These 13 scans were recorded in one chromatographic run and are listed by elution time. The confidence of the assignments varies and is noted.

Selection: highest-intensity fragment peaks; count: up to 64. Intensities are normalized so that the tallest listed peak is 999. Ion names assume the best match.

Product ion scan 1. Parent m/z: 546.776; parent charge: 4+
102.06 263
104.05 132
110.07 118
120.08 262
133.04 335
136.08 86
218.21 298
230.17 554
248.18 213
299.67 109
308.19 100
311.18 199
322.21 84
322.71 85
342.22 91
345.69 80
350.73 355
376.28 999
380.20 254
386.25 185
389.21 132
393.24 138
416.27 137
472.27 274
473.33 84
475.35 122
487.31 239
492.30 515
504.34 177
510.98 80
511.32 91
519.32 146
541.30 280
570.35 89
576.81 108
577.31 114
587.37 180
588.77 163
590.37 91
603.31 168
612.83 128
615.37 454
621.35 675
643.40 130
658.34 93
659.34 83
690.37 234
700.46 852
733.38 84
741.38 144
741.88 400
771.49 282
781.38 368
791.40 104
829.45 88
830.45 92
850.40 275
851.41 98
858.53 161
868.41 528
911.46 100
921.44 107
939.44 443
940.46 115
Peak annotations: y1 (376.28), y2 (475.35), y3 (590.37), y12++ (791.40), b3 (472.27), b4 (603.31), b9++ (588.77), y15-H2O++ (940.46), immonium E (102.06), immonium M (104.05), immonium H (110.07), immonium F (120.08), whole tag (230.17)
Possible peptides:
* (+229.16)-GNAMVEEGHFAAEDVK(+229.16) + a sodium ion in place of a proton (+21.982 Da) (site open) [40%]
* something unlisted [60%]

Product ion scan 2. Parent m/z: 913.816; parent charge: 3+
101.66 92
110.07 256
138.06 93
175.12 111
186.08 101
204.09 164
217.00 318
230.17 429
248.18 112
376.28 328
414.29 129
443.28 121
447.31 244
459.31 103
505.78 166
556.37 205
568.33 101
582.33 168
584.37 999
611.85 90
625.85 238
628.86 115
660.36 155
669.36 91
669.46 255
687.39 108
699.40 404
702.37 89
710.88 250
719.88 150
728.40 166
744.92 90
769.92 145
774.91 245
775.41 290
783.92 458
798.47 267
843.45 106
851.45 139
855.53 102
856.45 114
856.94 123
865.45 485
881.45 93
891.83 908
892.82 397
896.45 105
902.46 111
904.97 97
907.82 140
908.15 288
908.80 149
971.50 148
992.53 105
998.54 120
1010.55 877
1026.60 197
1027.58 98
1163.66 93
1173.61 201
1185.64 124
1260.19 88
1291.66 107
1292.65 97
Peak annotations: y1 (376.28), y2 (447.31), y3 (584.37), y4 (699.40), y5 (798.47), y7 (1010.55), y7++ (505.78), y8 (1173.61), b2 (443.28), b3 (556.37), b5 (855.53), b7 (1026.60), b8 (1163.66), b8++ (582.33), b9++ (625.85), b10++ (669.36), b11++ (719.88), b12++ (783.92), b13++ (865.45), b15++ (971.50), y7-H2O (992.53), b10-H2O++ (660.36), b11-H2O++ (710.88), b12-H2O++ (774.91), b12-NH3++ (775.41), b13-H2O++ (856.45), b13-NH3++ (856.94), b14-H2O++ (904.97), precursor-H2O+++ (907.82), precursor-NH3+++ (908.15), immonium H (110.07), whole tag (230.17)
Possible peptides:
* (+229.16)-NVIIWGNHSSTQYPDVN(+0.98)HAK(+229.16) [99%]
Formula: C117[13C]8H189N31[15N]2O36; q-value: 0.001; Protein match: Malate dehydrogenase, cytoplasmic (Mdh1, O88989)

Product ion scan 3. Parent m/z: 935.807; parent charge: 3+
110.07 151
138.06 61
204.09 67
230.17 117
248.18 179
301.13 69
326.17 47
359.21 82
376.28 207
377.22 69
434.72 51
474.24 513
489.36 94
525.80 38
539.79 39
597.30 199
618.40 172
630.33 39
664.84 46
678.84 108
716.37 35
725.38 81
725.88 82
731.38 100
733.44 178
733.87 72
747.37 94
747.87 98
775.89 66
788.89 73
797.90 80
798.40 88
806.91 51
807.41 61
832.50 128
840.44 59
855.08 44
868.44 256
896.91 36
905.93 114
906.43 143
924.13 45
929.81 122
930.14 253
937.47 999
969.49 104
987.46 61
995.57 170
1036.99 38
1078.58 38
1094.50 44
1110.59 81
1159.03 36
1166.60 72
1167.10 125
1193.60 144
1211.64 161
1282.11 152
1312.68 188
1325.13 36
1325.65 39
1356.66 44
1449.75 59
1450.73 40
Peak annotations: y1 (376.28), y2 (489.36), y3 (618.40), y5 (832.50), y6 (995.57), y7 (1110.59), y8 (1211.64), y9 (1312.68), y10 (1449.75), y10++ (725.38), y11++ (806.91), y14++ (969.49), b1 (359.21), b2 (474.24), b4 (630.33), b5 (731.38), b6 (868.44), b6++ (434.72), b8 (1078.58), b8++ (539.79), b9 (1193.60), b9++ (597.30), b10 (1356.66), b10++ (678.84), b11++ (747.37), b12++ (797.90), b14++ (905.93), b15++ (987.46), b16++ (1036.99), b17++ (1094.50), b18++ (1159.03), y10-H2O++ (716.37), y11-NH3++ (798.40), b12-H2O++ (788.89), a6 (840.44), precursor-H2O+++ (929.81), precursor-NH3+++ (930.14), internal-YH (301.13), internal-PID (326.17), immonium H (110.07), whole tag (230.17), y10++ 13C (725.88), b11++ 13C (747.87), y11++ 13C (807.41), b14++ 13C (906.43)
Possible peptides:
* (+229.16)-EN(+0.98)GVTHPIDYHTTDYVDEIK(+229.16) [99%]
Formula: C119[13C]8H191N27[15N]2O42; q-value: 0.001; Protein match: Synaptic vesicle membrane protein VAT-1 homolog (Vat1, Q3MIE4)

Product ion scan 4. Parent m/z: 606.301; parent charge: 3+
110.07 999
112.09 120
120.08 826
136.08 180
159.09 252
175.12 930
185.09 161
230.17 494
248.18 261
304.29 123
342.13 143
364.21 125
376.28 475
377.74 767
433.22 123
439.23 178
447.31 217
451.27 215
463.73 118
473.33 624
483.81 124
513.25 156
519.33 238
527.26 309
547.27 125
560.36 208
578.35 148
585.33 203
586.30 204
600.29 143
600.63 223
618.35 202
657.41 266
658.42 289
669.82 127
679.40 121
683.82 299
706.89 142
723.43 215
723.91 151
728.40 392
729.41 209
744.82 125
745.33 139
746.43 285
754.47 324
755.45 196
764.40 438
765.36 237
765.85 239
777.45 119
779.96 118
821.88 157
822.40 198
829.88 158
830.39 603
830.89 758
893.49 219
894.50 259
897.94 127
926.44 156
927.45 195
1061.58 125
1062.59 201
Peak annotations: y1 (175.12), y3 (451.27), y6 (764.40), y12++ (744.82), b4 (618.35), b7++ (527.26), b10++ (683.82), b11++ (765.36), b12++ (821.88), precursor-H2O+++ (600.29), precursor-NH3+++ (600.63), immonium H (110.07), immonium R-NH3 (112.09), immonium F (120.08), immonium Y (136.08), whole tag (230.17), y12++ 13C (745.33)
Possible peptides:
* (+229.16)-VAMSHFEPSEYIR, carrying a sodium ion in place of a proton (+21.982 Da) at an undetermined site [90%]
Protein match: Aconitate hydratase, mitochondrial (Aco2, Q9ER34)

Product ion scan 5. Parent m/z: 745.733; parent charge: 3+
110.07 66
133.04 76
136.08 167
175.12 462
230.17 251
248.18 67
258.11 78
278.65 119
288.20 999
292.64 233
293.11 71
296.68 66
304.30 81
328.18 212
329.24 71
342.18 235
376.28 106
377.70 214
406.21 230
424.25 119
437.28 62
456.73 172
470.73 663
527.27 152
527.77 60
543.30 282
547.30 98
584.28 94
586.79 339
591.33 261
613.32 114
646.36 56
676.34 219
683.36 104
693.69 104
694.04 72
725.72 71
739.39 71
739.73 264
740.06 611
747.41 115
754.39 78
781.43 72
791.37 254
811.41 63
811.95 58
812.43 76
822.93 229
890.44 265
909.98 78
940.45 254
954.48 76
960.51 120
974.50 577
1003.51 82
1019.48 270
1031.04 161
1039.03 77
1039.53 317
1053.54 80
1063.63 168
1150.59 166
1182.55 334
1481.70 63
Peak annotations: y1 (175.12), y2 (288.20), y6 (646.36), y11 (1150.59), y13++ (822.93), b1 (329.24), b3 (591.33), b5++ (543.30), b13++ (909.98), b14++ (974.50), b15++ (1031.04), precursor-H2O+++ (739.73), precursor-NH3+++ (740.06), immonium Y (136.08), whole tag (230.17)
Possible peptides:
* (+229.16)-VFDK(+229.16)DGNGYISAAELR, carrying a sodium ion in place of a proton (+21.982 Da) at an undetermined site [40%]
* something unlisted [60%]

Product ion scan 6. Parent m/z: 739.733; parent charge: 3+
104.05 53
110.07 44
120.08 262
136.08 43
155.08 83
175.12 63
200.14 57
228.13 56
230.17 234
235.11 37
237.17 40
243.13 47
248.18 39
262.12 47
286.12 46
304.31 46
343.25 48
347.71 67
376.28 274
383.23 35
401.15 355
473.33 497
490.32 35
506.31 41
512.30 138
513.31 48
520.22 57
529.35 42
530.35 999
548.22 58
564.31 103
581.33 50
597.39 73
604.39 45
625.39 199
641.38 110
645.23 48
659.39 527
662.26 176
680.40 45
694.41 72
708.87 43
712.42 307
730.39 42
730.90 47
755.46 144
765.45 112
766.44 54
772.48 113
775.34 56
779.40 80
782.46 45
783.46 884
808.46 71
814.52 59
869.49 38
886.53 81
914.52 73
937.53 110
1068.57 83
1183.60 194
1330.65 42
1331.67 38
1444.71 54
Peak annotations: y1 (376.28), y2 (473.33), y2++ (237.17), y3 (530.35), y4 (659.39), y5 (772.48), y6 (886.53), b3 (512.30), b4 (625.39), b5 (712.42), b6 (783.46), b8 (937.53), b9 (1068.57), b10 (1183.60), b12 (1444.71), y4-H2O (641.38), y6-NH3 (869.49), b5-H2O (694.41), b6-H2O (765.45), b6-NH3 (766.44), a4 (597.39), a6 (755.46), internal-PG (155.08), internal-NL-CO (200.14), internal-NL (228.13), internal-LE (243.13), internal-FN (262.12), internal-PGM (286.12), internal-PGMD (401.15), internal-PGMDF (548.22), internal-PGMDFN (662.26), immonium M (104.05), immonium F (120.08), whole tag (230.17)
Possible peptides:
* (+229.16)-GPQISAPGMDFNLEGPK(+229.16) as its M+1 isotope [99%]
Formula: C93[13C]8H160N22[15N]2O29S; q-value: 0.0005; Protein match: AHNAK nucleoprotein (Ahnak, A0ABK0LFP9)

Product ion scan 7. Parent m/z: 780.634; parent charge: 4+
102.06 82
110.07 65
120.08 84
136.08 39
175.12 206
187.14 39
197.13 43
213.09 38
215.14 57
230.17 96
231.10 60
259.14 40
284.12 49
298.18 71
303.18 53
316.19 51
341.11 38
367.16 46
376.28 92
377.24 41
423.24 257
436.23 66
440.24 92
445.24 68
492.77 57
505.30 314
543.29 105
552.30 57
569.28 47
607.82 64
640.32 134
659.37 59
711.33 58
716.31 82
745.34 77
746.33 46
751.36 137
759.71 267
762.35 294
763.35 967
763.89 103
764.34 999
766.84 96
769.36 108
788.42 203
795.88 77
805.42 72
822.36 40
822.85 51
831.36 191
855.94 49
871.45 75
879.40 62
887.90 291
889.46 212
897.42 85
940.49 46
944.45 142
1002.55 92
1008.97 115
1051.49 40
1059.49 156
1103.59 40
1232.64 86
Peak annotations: none made
Possible peptides: no peptide assigned

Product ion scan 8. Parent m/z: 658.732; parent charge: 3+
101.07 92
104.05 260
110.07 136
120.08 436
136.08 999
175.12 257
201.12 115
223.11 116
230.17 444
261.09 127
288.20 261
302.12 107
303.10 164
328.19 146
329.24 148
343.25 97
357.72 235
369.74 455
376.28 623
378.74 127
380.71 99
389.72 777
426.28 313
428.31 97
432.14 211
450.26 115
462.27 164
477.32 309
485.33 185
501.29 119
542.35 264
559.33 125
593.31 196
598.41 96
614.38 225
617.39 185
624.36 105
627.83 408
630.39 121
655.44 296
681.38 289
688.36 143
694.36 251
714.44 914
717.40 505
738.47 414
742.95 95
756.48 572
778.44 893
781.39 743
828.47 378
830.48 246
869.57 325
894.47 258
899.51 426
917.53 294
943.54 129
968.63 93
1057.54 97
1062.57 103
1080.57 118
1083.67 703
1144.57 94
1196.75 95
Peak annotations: y1 (376.28), y2 (477.32), y3 (624.36), y4 (681.38), y5 (778.44), y5++ (389.72), b1 (329.24), b2 (428.31), b3 (542.35), b4 (655.44), b5 (756.48), b6 (869.57), b7 (968.63), b8 (1083.67), b9 (1196.75), y5-CH4SO (714.44), y5-CH4SO++ (357.72), y5-H2O++ (380.71), b5-H2O (738.47), internal-PGM(+15.99) (302.12), internal-LVD (328.19), immonium M (104.05), whole tag (230.17)
Possible peptides:
* (+229.16)-VVNLTLVDLPGM(+15.99)TK(+229.16) [95%]
Formula: C83[13C]8H158N18[15N]2O25S; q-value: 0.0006; Protein match: Dynamin-1-like protein (Dnm1l, O35303); Cleavage: one end was not made by the enzyme

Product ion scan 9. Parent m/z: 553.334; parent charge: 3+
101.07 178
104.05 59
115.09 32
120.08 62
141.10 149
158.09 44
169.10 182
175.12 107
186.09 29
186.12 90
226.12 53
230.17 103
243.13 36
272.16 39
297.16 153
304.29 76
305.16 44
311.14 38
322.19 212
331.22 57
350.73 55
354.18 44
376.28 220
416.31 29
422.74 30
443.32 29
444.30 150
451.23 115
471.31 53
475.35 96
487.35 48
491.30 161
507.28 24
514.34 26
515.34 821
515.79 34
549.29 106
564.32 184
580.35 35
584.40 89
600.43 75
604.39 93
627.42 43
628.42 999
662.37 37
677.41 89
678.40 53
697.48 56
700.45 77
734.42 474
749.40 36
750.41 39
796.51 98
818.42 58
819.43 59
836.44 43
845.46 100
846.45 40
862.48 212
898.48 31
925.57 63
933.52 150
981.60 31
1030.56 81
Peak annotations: y1 (175.12), y2 (322.19), y3 (451.23), y3++ (226.12), y4 (564.32), y5 (677.41), y6 (734.42), y7 (862.48), y8 (933.52), y9 (1030.56), y9++ (515.79), b1 (331.22), b2 (444.30), b3 (515.34), b4 (628.42), b6 (796.51), b8 (981.60), y1-NH3 (158.09), y2-NH3 (305.16), y7-NH3 (845.46), y7-H2O++ (422.74), y9-NH3++ (507.28), a2 (416.31), a3 (487.35), a4 (600.43), internal-PA-CO (141.10), internal-PA (169.10), internal-QG (186.09), internal-IE (243.13), internal-PAQ (297.16), internal-PAQG (354.18), immonium Q (101.07), immonium F (120.08), whole tag (230.17)
Possible peptides:
* (+229.16)-TIALPAQGLIEFR [99%]
Formula: C74[13C]4H129N18[15N]O20; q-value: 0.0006; Cleavage: one end was not made by the enzyme

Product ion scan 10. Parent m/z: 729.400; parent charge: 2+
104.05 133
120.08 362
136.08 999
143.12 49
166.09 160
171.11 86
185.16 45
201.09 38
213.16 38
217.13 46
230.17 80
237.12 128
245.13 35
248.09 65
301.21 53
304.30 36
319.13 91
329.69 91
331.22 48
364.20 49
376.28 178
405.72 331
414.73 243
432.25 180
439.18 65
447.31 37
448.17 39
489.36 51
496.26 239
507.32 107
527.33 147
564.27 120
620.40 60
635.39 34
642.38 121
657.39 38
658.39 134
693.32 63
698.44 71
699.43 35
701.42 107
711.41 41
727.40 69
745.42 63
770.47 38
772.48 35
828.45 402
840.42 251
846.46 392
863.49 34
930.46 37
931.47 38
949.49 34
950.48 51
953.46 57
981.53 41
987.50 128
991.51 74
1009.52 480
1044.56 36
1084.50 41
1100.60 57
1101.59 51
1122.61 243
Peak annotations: y1 (166.09), y2 (237.12), b1 (331.22), b4 (658.39), b5 (745.42), b6 (846.46), b7 (1009.52), b8 (1122.61), b5-H2O (727.40), b6-H2O (828.45), b7-H2O (991.51), a7 (981.53), internal-VA-CO (143.12), internal-VA (171.11), internal-LV-CO (185.16), internal-LV (213.16), immonium M (104.05), immonium F (120.08), immonium Y (136.08), whole tag (230.17)
Possible peptides:
* (+229.16)-TPVMSTYLVAF [99%]
Formula: C66[13C]4H109N12[15N]O18S; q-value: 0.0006; Protein match: Aminopeptidase (Npepps, F1M9V7); Cleavage: one end was not made by the enzyme

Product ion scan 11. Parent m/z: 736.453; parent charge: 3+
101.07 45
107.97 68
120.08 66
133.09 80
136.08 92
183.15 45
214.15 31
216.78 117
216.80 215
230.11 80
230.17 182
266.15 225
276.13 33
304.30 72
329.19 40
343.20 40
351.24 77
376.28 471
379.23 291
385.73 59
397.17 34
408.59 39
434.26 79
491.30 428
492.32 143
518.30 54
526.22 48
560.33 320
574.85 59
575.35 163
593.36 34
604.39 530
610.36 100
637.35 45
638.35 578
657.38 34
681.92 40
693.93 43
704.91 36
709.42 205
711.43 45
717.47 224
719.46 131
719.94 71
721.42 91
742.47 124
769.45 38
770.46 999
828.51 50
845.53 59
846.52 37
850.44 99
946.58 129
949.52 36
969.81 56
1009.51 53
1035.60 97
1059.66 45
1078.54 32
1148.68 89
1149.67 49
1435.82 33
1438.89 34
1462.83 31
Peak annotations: y1 (376.28), y2 (491.30), y3 (604.39), y4 (717.47), y5 (845.53), y6 (946.58), y7 (1059.66), b3 (560.33), b4 (657.38), b5 (770.46), b8 (1035.60), b9 (1148.68), y5-NH3 (828.51), a5 (742.47), internal-TQ (230.11), internal-PPA (266.15), internal-LTQ (343.20), internal-LPPA (379.23), internal-PPALL (492.32), immonium Q (101.07), whole tag (230.17)
Possible peptides:
* (+229.16)-TTQPLPPALLTQLLDK(+229.16) [99%]
Formula: C96[13C]8H177N21[15N]2O28; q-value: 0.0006; Protein match: Mitogen-activated protein kinase kinase kinase kinase (Map4k2, A6HZG5); Cleavage: one end was not made by the enzyme

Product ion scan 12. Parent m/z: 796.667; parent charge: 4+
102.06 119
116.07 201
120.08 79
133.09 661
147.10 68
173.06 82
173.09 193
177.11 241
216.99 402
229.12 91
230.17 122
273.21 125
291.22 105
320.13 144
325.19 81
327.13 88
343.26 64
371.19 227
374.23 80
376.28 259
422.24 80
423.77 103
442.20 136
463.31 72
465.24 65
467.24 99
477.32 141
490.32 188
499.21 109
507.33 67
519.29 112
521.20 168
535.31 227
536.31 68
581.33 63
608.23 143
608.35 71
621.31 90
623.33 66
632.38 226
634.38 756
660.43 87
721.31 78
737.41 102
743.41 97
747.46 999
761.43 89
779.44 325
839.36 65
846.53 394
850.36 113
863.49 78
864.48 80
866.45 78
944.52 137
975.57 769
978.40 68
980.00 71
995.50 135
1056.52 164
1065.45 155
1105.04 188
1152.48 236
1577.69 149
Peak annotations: y1 (116.07), y2 (173.09), y6 (521.20), y7 (608.23), y8 (721.31), y9 (850.36), y11 (1065.45), y12 (1152.48), b3 (535.31), b4 (634.38), b5 (747.46), b6 (846.53), b7 (975.57), internal-VE (229.12), internal-PLN (325.19), internal-PPLN (422.24), internal-PPPLN (519.29), internal-PPPLNL (632.38), immonium E (102.06), immonium F (120.08), whole tag (230.17)
Possible peptides:
* (+229.16)-FSAVLVEPPPLNLPSAGLSSQELSGPGDGP and a sodium ion in place of a proton (+21.982 Da), position not fixed by the fragments [90%]

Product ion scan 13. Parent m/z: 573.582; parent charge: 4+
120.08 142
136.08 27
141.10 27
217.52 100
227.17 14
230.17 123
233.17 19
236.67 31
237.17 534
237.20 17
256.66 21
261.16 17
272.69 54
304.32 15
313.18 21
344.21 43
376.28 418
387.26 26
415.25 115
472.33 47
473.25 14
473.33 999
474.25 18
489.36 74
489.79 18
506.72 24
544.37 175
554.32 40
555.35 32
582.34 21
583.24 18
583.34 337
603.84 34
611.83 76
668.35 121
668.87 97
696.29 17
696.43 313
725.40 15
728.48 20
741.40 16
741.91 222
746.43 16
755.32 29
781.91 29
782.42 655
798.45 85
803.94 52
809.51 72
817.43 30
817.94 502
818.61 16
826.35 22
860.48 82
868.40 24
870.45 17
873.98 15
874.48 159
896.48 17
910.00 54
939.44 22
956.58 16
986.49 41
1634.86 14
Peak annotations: y1 (376.28), y2 (473.33), y2++ (237.17), y3 (544.37), y3++ (272.69), y8++ (554.32), y9++ (611.83), y11++ (741.91), y12++ (798.45), b1 (344.21), b2 (415.25), b4 (583.34), b5 (696.43), b6 (809.51), b7 (956.58), b13 (1634.86), a2 (387.26), a4 (555.35), internal-IF-CO (233.17), internal-IF (261.16), immonium F (120.08), whole tag (230.17)
Possible peptides:
* (+229.16)-NAPAIIFIDELDAIAPK(+229.16) with a sodium ion in place of a proton (+21.982 Da) (unlocalised) [90%]
Protein match: Transitional endoplasmic reticulum ATPase (Vcp, P46462)

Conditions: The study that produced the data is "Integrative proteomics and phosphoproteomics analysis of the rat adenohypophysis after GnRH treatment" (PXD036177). The sample material stems from Rattus norvegicus. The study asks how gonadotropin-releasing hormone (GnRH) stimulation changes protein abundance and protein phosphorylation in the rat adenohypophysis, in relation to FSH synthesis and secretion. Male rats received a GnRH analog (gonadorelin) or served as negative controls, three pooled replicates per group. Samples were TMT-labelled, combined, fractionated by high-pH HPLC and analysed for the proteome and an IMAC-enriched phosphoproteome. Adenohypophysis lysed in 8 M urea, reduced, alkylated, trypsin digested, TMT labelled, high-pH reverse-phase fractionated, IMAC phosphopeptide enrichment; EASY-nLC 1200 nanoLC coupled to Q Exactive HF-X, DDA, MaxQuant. Conditions of this sample: material: adenohypophysis; multiplexed conditions: negative control and GnRH (gonadorelin) treated. The proteins had been digested by trypsin. These are HCD spectra.